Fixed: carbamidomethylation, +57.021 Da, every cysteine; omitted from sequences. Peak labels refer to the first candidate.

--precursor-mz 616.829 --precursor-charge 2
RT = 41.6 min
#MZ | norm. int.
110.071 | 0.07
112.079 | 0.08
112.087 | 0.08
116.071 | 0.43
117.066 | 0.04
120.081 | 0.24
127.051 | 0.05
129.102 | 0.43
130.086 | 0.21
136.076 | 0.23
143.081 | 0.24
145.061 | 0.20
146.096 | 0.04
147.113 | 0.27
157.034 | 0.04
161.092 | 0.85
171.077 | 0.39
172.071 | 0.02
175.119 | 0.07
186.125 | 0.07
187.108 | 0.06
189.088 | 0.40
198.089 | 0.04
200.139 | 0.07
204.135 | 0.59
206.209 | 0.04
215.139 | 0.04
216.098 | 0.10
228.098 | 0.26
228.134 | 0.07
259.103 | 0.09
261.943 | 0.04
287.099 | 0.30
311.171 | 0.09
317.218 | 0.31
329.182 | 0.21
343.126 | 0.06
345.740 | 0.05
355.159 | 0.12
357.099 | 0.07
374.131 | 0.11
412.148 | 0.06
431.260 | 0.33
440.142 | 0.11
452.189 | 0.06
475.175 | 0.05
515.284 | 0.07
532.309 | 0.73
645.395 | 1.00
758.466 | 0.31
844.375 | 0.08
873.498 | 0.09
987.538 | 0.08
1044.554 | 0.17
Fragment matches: 147.113: y1, 204.135: y2, 317.218: y3, 431.260: y4, 532.309: y5, 645.395: y6, 758.466: y7, 873.498: y8, 987.538: y9, 1044.554: y10, 189.088: b2, 475.175: b5, 129.102: y1-H2O, 130.086: y1-NH3, 186.125: y2-H2O, 187.108: y2-NH3, 515.284: y5-NH3, 171.077: b2-H2O, 228.098: b3-H2O, 343.126: b4-NH3, 161.092: a2, 117.066: int SG-CO, 127.051: int SG-H2O, 145.061: int SG, 172.071: int GN, 198.089: int TN-H2O, 200.139: int NL-CO, 215.139: int LT, 216.098: int TN, 228.134: int NL, 259.103: int SGN, 287.099: int GND, 311.171: int LTN-H2O, 329.182: int LTN, 374.131: int SGND
Peptide call: TSGNDILTNLGK - firm, 99%
Calculated mass: 1231.6408 Da
Share of listed intensity explained: 79%
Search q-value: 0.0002
Protein: Uncharacterized protein (TPE_1204, S6A8E7)
Residues: 693-704

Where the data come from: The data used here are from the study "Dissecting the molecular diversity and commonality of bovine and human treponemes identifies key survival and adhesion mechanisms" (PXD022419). Sample conditions: organism: Treponema pedis; material: cell pellet. Proteins were digested with trypsin. Measured on Q Exactive.